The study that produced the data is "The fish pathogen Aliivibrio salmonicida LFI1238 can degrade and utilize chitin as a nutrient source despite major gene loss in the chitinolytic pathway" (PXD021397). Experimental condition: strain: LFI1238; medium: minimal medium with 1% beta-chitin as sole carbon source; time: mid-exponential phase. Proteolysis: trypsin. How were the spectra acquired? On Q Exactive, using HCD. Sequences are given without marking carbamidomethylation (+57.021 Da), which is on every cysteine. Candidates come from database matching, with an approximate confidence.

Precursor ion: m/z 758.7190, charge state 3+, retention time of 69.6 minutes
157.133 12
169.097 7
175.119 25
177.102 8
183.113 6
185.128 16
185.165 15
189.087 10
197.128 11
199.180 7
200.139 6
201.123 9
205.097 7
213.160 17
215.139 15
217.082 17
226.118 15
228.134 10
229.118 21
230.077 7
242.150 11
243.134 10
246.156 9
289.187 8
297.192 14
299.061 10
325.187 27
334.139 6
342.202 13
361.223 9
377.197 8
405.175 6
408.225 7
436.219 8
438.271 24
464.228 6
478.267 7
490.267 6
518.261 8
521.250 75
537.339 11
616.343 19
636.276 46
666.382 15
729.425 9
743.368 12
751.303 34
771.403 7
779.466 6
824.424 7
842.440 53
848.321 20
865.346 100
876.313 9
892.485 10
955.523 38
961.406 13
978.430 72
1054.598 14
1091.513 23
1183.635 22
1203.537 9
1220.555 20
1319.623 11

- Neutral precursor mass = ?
  2273.135 Da, found by subtracting 1.00728 from the m/z and multiplying the difference by 3.

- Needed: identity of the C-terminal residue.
  That is arginine (R).

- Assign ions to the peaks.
  y1 = 175.12; y2 = 246.16; y3 = 377.20; y4 = 464.23; y5 = 521.25; y6 = 636.28; y7 = 751.30; y8 = 865.35; y9 = 978.43; y10 = 1091.51; y11 = 1220.56; y12 = 1319.62; b2 = 185.13; b3 = 242.15; b5 = 518.26; b8 = 743.37; b9 = 842.44; b10 = 955.52; b11 = 1054.60; b12 = 1183.64; y8-NH3 = 848.32; y9-NH3 = 961.41; y11-NH3 = 1203.54; b9-H2O = 824.42; a2 = 157.13; a5 = 490.27; internal PA = 169.10; internal GF-CO = 177.10; internal VI-CO = 185.17; internal LN-CO = 200.14; internal VE-CO = 201.12; internal GF = 205.10; internal VI = 213.16; internal EI-CO = 215.14; internal PAG = 226.12; internal LN = 228.13; internal VE = 229.12; internal ND = 230.08; internal EI = 243.13; internal PAGV = 325.19; internal GFE = 334.14; internal IVE = 342.20; internal AGFE = 405.18; internal PAGVI = 438.27; internal PAGVIV = 537.34

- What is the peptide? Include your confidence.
  LAGFEPAGVIVEILNDDGSMAR (confident)

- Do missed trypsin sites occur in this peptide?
  Count: 0.

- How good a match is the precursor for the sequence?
  The calculated m/z is 758.7193, so the error is -0.4 ppm.